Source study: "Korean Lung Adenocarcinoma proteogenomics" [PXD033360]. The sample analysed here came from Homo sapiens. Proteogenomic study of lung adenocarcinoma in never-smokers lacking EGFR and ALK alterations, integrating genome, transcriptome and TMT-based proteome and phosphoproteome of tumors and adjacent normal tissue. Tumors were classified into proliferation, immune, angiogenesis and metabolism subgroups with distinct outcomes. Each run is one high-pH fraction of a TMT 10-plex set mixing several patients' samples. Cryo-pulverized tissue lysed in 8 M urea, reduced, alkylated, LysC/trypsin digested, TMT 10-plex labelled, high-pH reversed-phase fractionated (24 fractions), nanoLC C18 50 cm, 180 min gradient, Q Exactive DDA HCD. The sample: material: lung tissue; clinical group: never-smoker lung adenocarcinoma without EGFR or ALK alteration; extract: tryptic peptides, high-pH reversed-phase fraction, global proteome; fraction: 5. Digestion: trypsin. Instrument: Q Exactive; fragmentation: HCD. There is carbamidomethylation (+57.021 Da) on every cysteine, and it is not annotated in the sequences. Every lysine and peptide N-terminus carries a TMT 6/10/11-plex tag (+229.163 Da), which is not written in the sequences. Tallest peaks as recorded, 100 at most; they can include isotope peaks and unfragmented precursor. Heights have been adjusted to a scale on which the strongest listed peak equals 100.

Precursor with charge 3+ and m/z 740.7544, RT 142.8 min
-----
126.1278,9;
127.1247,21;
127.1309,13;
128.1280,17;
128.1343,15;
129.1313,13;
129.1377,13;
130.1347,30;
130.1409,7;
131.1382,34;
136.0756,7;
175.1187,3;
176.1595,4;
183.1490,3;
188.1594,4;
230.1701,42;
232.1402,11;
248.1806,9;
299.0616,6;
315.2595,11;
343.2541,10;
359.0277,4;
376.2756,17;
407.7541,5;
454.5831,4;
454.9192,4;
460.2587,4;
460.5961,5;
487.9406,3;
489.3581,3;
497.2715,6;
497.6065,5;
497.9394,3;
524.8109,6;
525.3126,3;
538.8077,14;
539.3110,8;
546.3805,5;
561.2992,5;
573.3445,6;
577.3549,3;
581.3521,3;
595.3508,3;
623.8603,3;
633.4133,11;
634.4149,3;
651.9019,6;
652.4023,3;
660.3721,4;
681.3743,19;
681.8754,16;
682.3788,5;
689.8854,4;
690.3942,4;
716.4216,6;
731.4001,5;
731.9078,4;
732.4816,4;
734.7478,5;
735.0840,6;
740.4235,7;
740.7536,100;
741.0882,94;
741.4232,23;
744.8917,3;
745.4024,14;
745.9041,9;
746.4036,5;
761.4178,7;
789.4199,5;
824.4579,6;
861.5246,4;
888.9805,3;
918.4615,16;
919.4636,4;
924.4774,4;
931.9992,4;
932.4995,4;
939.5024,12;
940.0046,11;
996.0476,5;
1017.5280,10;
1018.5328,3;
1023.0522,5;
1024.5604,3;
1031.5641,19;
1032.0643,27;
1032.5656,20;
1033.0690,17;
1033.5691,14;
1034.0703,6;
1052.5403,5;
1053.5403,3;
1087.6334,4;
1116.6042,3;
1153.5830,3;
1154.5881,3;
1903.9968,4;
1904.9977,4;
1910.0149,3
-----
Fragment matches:
126.1278 reporter ion
127.1247 reporter ion
127.1309 reporter ion
128.1280 reporter ion
128.1343 reporter ion
129.1313 reporter ion
129.1377 reporter ion
130.1347 reporter ion
130.1409 reporter ion
131.1382 reporter ion
230.1701 tag ion
315.2595 a1
343.2541 b1
376.2756 y1
489.3581 y2
546.3805 y3
573.3445 b3
633.4133 y4
634.4149 y4 iso1
651.9019 y10++
652.4023 y10++ iso1
660.3721 b4
716.4216 y11++
732.4816 y5
734.7478 precursor-H2O+++
735.0840 precursor-H2O+++ iso1
740.7536 precursor+++
741.0882 precursor+++ iso1
741.4232 precursor+++ iso2
744.8917 b11++
789.4199 b5
824.4579 y13++
861.5246 y6
888.9805 y14++
918.4615 b6
919.4636 b6 iso1
939.5024 y15++
940.0046 y15++ iso1
1017.5280 b7
1018.5328 b7 iso1
1087.6334 y8-NH3
1116.6042 b8
Leading candidate: ITESEEVVSREVSGIK (confidence 0.99)
Elemental formula: C90[13C]8H168N22[15N]2O33
Calculated monoisotopic mass: 2219.2415 Da
Mass error: -0.0 ppm
Intensity explained: 61%
Backbone bonds with an ion: 14 of 15
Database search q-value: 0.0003
From protein: Prelamin-A/C (LMNA, P02545)
Protein positions: 63-78
Order not shown by the fragments: S9-R10